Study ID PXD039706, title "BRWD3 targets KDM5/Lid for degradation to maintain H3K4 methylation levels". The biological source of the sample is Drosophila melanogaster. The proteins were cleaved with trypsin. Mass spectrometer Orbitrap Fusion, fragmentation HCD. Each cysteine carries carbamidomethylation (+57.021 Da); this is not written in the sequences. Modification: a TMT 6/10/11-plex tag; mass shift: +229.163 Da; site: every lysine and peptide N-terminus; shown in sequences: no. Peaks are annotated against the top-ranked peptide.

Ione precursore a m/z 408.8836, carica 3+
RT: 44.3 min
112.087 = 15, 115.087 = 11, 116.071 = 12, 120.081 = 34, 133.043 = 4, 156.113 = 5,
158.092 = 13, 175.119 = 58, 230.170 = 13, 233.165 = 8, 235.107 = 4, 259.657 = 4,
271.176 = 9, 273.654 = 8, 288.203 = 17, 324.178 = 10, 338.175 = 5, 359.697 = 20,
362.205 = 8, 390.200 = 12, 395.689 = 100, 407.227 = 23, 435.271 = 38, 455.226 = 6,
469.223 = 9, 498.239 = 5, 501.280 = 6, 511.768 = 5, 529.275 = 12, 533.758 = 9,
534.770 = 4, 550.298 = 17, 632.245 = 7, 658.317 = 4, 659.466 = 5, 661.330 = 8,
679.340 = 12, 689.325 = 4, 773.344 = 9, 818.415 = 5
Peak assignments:
Imm-R-NH3	112.09
Imm-F	120.08
Imm-C(cam)	133.04
y1-NH3	158.09
y1	175.12
intact tag	230.17
y2-NH3	271.18
b2++	273.65
y2	288.20
b3++	338.18
a1	362.21
b1	390.20
b4++	395.69
y3	435.27
b5++	469.22
b2-NH3	529.28
y4	550.30
b3-NH3	658.32
y5-H2O	661.33
y5	679.34
b4-NH3	773.34
y6-NH3	818.42
Plausible peptides:
* CREDFLR: 0.99
PTMs: only the fixed ones
Matched intensity: 74%
Backbone bonds with an ion: 6 of 6
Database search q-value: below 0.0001
From protein: Large ribosomal subunit protein eL21 (RpL21, Q9V9M7)
Residues: 101-107